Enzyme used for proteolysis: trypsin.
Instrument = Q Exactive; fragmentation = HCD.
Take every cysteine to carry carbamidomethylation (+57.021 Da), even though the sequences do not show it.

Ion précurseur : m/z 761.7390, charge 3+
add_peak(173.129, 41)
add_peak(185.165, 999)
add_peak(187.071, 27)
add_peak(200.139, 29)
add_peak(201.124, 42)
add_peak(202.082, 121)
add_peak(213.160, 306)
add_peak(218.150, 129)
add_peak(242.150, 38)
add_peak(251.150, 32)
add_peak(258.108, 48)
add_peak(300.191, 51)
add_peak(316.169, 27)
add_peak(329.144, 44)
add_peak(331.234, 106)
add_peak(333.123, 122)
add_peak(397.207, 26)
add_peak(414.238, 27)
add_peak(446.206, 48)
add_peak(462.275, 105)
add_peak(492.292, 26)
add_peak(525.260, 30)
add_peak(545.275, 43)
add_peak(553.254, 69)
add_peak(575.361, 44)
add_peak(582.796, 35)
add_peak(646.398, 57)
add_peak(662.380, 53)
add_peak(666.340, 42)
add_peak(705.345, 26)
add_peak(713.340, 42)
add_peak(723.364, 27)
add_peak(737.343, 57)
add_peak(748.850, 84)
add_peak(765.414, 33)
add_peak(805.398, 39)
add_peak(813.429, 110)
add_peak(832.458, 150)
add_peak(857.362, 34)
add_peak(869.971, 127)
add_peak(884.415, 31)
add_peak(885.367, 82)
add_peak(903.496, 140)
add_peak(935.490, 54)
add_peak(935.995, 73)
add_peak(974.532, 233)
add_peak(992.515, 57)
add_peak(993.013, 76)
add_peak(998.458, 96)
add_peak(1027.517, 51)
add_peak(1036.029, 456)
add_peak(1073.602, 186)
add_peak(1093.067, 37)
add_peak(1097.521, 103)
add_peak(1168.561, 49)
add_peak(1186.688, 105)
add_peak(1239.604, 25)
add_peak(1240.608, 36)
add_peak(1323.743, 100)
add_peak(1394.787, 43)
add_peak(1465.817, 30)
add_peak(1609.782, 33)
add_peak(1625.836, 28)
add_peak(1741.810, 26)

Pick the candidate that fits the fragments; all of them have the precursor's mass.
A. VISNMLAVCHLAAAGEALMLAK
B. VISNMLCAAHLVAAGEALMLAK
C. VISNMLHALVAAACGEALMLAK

VISNMLCAAHLVAAGEALMLAK, labeled B. The matched b and y ions number 18 for A, 25 for B and 16 for C.

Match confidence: confident, 99%
Annotation: 185.165: a2, 1036.029: y20^2+, 213.160: b2, 974.532: y10, 1073.602: y11, 832.458: y8, 903.496: y9, 218.150: y2, 869.971: y17^2+, 333.123: internal SNM, 202.082: internal SN, 813.429: y16^2+, 331.234: y3, 1186.688: y12, 462.275: y4, 1097.521: b10, 1323.743: y13, 993.013: y19^2+ isotope, 935.995: y18^2+ isotope, 992.515: y19^2+, 646.398: y6, 935.490: y18^2+, 662.380: y13^2+, 1027.517: y20-NH3^2+, 300.191: b3, 446.206: internal ISNM, 258.108: internal AGE, 329.144: internal AAGE, 575.361: y5, 545.275: b5, 1394.787: y14, 201.124: y2-NH3, 242.150: internal VAA, 251.150: internal HL, 1465.817: y15, 200.139: y2-H2O, 1625.836: y16, 414.238: b4, 316.169: internal ALM, 187.071: internal GE, 397.207: b4-NH3